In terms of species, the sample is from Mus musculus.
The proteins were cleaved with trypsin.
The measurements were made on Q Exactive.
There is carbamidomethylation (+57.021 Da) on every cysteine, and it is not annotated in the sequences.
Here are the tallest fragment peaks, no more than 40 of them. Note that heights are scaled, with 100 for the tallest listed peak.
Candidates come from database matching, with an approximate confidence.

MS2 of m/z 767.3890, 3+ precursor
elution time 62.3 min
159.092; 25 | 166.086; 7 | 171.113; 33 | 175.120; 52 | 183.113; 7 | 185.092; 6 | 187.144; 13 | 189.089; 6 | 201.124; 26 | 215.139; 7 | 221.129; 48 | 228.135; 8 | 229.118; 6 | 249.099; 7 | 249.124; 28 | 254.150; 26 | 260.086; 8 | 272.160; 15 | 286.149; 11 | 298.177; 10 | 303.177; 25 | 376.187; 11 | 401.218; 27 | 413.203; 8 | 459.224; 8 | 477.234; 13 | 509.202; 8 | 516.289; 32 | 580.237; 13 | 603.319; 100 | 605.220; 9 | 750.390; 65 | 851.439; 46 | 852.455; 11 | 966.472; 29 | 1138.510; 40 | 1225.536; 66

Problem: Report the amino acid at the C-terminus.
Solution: Arginine, R.

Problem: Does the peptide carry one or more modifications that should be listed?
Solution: No, none to report.

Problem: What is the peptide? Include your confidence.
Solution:
- AVTFIDLTTLSGDDTFSNVQR	99%

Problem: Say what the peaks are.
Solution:
171.113	b2
175.120	y1
183.113	int VT-H2O
187.144	int LT-CO
201.124	int VT
215.139	int LT
221.129	int TF-CO
228.135	int VQ
229.118	int ID
249.124	int TF
254.150	b3-H2O
260.086	int SGD
272.160	b3
286.149	y2-NH3
303.177	y2
376.187	int FID
401.218	b4-H2O
477.234	int TFID
516.289	y4
603.319	y5
750.390	y6
851.439	y7
966.472	y8
1138.510	y10
1225.536	y11